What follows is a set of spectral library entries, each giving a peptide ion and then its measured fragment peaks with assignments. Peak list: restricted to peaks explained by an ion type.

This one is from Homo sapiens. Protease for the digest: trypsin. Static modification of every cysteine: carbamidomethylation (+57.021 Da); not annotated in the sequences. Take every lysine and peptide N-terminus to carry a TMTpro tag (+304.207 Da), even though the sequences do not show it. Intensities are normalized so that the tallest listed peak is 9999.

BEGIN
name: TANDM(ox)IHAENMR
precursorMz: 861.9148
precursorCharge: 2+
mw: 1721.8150
MZ	relative abundance	ion
110.0716	3012	immonium H
175.1188	2580	y1
305.2141	1177	whole tag
306.1596	685	y2
378.2664	886	a1
403.1751	978	y3-NH3
406.2624	3156	b1
420.2021	3210	y3
452.1891	503	internal-HAEN
477.2994	1195	b2
549.2456	981	y4
563.3472	740	a3
591.3427	1136	b3
620.2771	1906	y5
678.3762	1296	a4
706.3694	4888	b4
740.3132	1033	y6-NH3
757.3405	2952	y6
789.4064	1971	b5-CH4SO
853.4018	1386	b5
870.4250	1924	y7
902.4903	1941	b6-CH4SO
953.4618	9999	y8-CH4SO
966.4890	768	b6
1017.4578	733	y8
1039.5481	761	b7-CH4SO
1068.4891	975	y9-CH4SO
1182.5302	999	y10-CH4SO
1253.5685	2078	y11-CH4SO
1353.6676	1049	b10-CH4SO
END
Conf.: almost certain, 99%

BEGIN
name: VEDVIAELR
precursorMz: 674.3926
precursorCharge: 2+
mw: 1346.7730
MZ	relative abundance	ion
112.0872	873	immonium R-NH3
158.0925	1505	y1-NH3
175.1192	9999	y1
288.2029	3174	y2
305.2144	2047	whole tag
376.2892	528	a1
404.2834	3686	b1
648.3509	1111	b3
700.4354	2464	y6
747.4196	1157	b4
815.4612	537	y7
944.5064	482	y8
1173.6561	1091	b8
END
Conf.: almost certain, 99%